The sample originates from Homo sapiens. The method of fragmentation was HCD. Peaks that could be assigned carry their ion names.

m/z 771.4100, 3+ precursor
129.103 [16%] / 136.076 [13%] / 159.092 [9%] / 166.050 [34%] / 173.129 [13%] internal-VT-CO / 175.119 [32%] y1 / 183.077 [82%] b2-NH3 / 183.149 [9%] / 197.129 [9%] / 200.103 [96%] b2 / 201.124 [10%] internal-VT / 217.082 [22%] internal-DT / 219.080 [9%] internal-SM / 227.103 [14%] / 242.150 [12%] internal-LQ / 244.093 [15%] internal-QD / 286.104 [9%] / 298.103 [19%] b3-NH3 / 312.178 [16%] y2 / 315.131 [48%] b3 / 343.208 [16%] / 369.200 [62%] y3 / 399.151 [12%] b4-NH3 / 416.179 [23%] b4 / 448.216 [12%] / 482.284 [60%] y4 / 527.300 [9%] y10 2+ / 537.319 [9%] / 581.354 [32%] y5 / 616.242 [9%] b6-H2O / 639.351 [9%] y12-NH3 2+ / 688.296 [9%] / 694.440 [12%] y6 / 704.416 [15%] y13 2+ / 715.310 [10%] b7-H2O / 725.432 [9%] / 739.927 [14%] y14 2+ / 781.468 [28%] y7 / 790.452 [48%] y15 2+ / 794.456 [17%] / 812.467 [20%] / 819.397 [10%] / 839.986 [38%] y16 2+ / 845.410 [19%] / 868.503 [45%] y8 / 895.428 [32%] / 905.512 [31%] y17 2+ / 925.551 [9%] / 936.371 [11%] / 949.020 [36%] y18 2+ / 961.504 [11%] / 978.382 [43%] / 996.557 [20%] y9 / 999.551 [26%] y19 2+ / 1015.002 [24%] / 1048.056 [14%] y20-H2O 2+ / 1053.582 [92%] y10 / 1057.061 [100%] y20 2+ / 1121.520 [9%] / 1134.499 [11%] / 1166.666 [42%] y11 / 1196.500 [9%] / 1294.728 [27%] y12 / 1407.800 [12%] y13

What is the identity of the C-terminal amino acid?
That is arginine (R).

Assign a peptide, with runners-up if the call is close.
AQDTSMVTALQLGQSSLVLGHR
Conf.: 0.99

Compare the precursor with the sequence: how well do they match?
The calculated m/z equals 771.4058; accordingly, the error equals +5.5 ppm.